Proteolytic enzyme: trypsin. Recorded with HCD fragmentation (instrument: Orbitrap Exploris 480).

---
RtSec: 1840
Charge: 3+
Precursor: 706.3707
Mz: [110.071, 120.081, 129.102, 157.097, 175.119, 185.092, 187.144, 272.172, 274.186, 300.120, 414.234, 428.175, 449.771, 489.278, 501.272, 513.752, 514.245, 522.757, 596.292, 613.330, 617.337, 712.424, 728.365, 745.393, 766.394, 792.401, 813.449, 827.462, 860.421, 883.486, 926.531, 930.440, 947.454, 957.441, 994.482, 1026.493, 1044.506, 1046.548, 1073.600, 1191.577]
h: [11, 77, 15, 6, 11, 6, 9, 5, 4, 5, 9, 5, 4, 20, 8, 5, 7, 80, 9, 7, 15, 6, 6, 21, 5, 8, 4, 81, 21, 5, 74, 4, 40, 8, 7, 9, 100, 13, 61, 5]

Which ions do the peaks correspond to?
Imm-F at 120.081; int(PS-CO) at 157.097; y1 at 175.119; int(PS) at 185.092; a2 at 187.144; y2 at 274.186; int(PSD) at 300.120; b7(2+) at 414.234; int(PSDQ) at 428.175; y4 at 489.278; y9-H2O(2+) at 513.752; y9-NH3(2+) at 514.245; y9(2+) at 522.757; y10(2+) at 596.292; y5 at 617.337; y6-NH3 at 728.365; y6 at 745.393; b7 at 827.462; y7 at 860.421; b8 at 926.531; y8 at 947.454; y9-H2O at 1026.493; y9 at 1044.506; b9 at 1073.600; y10 at 1191.577

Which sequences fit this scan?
{"TIDRIIDVFPSDQQSQVR": "99%"}

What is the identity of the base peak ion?
m/z 1044.506 is due to y9, that is, the last 9 residues (PSDQQSQVR), charge 1+.

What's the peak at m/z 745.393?
m/z 745.393 is due to y6, that is, the last 6 residues (QQSQVR), charge 1+.

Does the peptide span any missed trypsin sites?
Cleavage did not occur after R4; the total is 1.

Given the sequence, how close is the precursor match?
The calculated m/z equals 706.3710; accordingly, the error equals -0.5 ppm.